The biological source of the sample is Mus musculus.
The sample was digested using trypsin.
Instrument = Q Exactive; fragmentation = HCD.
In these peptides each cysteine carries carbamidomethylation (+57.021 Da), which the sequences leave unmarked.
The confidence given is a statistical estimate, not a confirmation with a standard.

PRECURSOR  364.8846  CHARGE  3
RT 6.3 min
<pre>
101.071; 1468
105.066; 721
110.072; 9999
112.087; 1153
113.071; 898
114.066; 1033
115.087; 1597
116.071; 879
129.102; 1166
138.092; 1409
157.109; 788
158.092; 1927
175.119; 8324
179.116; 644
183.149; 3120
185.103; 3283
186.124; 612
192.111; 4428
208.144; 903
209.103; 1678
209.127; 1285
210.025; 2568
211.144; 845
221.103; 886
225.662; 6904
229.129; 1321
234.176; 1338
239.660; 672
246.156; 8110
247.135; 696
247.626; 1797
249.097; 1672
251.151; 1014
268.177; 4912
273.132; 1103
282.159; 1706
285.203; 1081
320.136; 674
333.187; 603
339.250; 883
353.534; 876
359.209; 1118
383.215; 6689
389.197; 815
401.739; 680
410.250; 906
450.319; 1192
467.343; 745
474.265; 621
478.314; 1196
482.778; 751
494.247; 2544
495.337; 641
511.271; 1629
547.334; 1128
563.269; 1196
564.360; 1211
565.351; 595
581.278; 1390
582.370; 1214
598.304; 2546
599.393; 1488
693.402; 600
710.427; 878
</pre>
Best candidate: KRPLSQHAR [99%]
Mods: none | Theoretical neutral mass: 1091.6312 Da | Matched intensity: 64% | Bonds covered: 7 of 8 | Specificity: one end was not made by the enzyme
Fragment matches:
* 110.072 = imm. H
* 175.119 = y1+
* 246.156 = y2+
* 383.215 = y3+
* 268.177 = b2-NH3+
* 192.111 = y3++
* 183.149 = int(PL-CO)
* 598.304 = y5+
* 494.247 = y4-NH3+
* 158.092 = y1-NH3+
* 247.626 = y4-NH3++
* 209.103 = int(HA)
* 511.271 = y4+
* 101.071 = imm. Q
* 581.278 = y5-NH3+
* 229.129 = y2-NH3+
* 582.370 = b5+
* 564.360 = b5-H2O+
* 478.314 = b4-NH3+
* 112.087 = imm. R-NH3
* 359.209 = prec-NH3+++
* 285.203 = b2+
* 710.427 = b6+
* 211.144 = int(PL)
* 157.109 = y1-H2O+
* 482.778 = y8++
* 467.343 = a4+
* 239.660 = b4-NH3++
* 495.337 = b4+
* 474.265 = y8-NH3++
* 693.402 = b6-NH3+
* 565.351 = b5-NH3+